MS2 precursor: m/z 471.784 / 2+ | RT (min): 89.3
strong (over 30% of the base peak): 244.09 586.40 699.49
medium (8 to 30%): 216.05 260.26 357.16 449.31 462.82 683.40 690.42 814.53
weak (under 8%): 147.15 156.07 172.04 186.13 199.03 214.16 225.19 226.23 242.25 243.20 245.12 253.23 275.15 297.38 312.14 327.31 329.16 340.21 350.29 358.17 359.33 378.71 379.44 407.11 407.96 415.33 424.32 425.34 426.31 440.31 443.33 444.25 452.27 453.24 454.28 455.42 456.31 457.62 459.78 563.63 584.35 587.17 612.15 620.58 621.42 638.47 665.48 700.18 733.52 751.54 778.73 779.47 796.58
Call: [Carbamidomethyl]-ADLLNVLK [moderate]
Neutral mass: 941.553 Da
Peaks accounted for: y1 147.15; a2 216.05; y2-18 242.25; b2 244.09; y2 260.26; a3 329.16; y6^2 350.29; b3 357.16; b3 iso1 358.17; y3 359.33; b4-18 452.27; y4-17 456.31; precursor-18^2 462.82; b5 584.35; y5 586.40; b6-18 665.48; b6 683.40; y6 699.49; b7-17 779.47; y7 814.53

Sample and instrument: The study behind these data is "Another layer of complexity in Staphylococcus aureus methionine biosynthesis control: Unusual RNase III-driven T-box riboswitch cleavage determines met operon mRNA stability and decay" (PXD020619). Species sampled: Staphylococcus aureus subsp. aureus str. Newman. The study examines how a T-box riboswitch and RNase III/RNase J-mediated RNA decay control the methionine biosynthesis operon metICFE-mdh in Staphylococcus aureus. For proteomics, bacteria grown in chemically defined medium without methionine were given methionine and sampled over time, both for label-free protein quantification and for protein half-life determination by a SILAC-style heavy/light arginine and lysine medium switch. The sample: strain: Newman; material: cells; medium: chemically defined medium without methionine; treatment: methionine addition after methionine deprivation; dose: 10 mM methionine; time: 60 min after methionine addition; method: Orbitrap Elite, label-free. Proteins were digested with trypsin. Fragmentation was done with CID. Low-resolution MS/MS; allow 0.5 m/z on fragment masses.